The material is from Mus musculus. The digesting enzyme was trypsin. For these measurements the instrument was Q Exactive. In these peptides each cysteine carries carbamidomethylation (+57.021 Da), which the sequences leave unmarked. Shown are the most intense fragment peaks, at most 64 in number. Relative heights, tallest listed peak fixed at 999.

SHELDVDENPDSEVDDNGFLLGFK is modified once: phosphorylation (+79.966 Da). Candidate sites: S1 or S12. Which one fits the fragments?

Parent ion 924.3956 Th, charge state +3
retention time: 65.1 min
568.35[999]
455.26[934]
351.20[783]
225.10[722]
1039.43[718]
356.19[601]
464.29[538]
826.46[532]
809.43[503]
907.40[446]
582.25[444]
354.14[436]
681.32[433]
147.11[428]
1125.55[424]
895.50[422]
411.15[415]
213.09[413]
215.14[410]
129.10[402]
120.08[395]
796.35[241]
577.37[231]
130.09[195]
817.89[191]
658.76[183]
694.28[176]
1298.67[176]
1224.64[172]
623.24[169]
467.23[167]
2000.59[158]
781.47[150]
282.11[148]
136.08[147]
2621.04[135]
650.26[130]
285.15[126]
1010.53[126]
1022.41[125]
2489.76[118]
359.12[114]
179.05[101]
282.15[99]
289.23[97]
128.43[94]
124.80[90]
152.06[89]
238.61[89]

There is a fit between b2 at 225.10, b5 at 582.25 and b9 at 1039.43 and S12, and none between b2 at 225.10, b5 at 582.25 and b9 at 1039.43 and S1. The modification is located at S12, i.e. SHELDVDENPDS[Phospho]EVDDNGFLLGFK.

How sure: 99%
Explained peaks: {"120.08": "immonium F", "129.10": "y1-18", "130.09": "y1-17", "147.11": "y1", "213.09": "int(PD)", "225.10": "b2", "351.20": "y3", "354.14": "b3", "359.12": "int(DEN)", "464.29": "y4", "467.23": "b4", "577.37": "y5", "582.25": "b5", "681.32": "b6", "781.47": "y7", "796.35": "b7", "817.89": "y15-98^2+", "895.50": "y8", "1010.53": "y9", "1022.41": "b9-17", "1039.43": "b9", "1125.55": "y10", "1224.64": "y11"}